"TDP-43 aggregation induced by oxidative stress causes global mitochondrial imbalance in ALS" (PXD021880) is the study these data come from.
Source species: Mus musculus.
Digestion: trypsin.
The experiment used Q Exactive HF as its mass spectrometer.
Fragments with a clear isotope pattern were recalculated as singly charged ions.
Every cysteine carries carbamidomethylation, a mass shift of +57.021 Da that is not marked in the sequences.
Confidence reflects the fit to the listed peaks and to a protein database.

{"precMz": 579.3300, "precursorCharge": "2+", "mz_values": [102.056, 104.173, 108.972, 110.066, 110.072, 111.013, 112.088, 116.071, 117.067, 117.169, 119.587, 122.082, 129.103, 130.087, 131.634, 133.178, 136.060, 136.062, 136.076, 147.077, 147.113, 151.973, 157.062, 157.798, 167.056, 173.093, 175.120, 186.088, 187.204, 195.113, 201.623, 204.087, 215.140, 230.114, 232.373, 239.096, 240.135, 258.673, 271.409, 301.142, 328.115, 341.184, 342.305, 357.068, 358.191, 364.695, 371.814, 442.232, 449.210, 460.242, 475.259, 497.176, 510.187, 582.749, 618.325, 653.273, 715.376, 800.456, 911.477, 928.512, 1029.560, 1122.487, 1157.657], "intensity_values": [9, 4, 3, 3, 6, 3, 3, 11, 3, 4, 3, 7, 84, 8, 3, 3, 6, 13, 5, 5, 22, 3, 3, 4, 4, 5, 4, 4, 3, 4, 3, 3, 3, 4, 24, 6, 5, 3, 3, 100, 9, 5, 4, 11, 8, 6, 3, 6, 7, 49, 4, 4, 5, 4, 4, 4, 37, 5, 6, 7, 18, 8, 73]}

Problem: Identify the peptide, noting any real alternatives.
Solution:
- KTQVLQPSEK: very strong

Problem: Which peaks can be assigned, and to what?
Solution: 102.06 is immonium E, 129.10 is y1-H2O, 130.09 is y1-NH3, 147.11 is y1, 341.18 is b3-NH3, 442.23 is y4-H2O, 460.24 is y4, 800.46 is y7, 928.51 is y8, 1029.56 is y9, 1157.66 is parent

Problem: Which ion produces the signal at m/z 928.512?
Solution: The signal at m/z 928.512 is annotated y8: the last 8 residues (QVLQPSEK), charge 1+.